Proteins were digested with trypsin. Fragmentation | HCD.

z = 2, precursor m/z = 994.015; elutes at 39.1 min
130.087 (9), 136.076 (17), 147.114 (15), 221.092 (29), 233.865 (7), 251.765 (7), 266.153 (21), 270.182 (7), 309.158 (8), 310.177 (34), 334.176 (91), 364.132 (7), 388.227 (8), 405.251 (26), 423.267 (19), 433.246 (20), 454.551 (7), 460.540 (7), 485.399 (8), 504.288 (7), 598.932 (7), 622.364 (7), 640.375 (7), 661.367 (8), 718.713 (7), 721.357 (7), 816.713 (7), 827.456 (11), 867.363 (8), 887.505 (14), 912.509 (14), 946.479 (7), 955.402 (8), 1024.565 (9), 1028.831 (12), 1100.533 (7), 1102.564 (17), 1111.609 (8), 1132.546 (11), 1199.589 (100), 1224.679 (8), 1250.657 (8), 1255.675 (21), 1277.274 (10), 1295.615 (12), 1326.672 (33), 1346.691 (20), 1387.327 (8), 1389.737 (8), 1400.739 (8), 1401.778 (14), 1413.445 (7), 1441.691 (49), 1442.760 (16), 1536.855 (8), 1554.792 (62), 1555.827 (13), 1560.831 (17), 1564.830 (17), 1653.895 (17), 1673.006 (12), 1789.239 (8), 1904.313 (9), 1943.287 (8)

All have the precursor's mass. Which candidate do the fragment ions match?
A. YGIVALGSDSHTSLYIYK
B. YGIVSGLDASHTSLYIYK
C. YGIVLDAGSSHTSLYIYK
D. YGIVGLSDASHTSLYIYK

YGIVLDAGSSHTSLYIYK, choice C.

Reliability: very strong
Fragment annotation:
ion	m/z
b3	334.176
y14	1554.792
y13	1441.691
y2	310.177
y12	1326.672
b2	221.092
y3-H2O	405.251
b4	433.246
y3	423.267
Y immonium	136.076
y1	147.114
y8	1024.565
y1-NH3	130.087
b6	661.367
internal-GIV	270.182
b11	1100.533
y13^2	721.357